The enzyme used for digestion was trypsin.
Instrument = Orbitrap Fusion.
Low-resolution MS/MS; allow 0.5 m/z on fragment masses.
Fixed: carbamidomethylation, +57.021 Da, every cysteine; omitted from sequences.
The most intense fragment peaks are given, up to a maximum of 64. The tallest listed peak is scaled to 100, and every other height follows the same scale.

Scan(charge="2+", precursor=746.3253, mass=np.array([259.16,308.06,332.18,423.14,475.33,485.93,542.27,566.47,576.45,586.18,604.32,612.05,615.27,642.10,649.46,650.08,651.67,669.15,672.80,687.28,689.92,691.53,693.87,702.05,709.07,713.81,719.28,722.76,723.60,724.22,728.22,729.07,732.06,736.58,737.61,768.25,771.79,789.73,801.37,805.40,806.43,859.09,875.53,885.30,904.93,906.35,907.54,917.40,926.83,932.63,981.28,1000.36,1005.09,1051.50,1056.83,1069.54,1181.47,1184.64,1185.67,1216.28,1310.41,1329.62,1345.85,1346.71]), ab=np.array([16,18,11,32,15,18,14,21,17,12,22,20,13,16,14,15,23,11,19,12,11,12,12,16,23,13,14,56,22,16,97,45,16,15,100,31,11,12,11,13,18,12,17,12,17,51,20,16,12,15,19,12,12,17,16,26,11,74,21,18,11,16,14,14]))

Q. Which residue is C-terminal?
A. K, lysine.

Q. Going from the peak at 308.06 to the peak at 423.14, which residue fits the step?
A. Peak-to-peak difference 115.08; matches aspartate (D), residue mass 115.03.

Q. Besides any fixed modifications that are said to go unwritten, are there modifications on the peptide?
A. No.

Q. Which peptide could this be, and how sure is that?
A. FCDYTNDTTNLK, probability 0.99

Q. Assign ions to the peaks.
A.
b2: 308.06
b3: 423.14
y4: 475.33
y5: 576.45
b4: 586.18
b5-H2O: 669.15
y11²⁺: 672.80
b5: 687.28
y6: 691.53
p-H2O²⁺: 737.61
b6: 801.37
y7: 805.40
y8: 906.35
y8 M+1: 907.54
b8-NH3: 1000.36
y9-H2O: 1051.50
y9: 1069.54
y10: 1184.64
y10 M+1: 1185.67

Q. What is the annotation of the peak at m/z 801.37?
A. The peak at m/z 801.37 is the ion b6, which here means the first 6 residues (FCDYTN), charge 1+.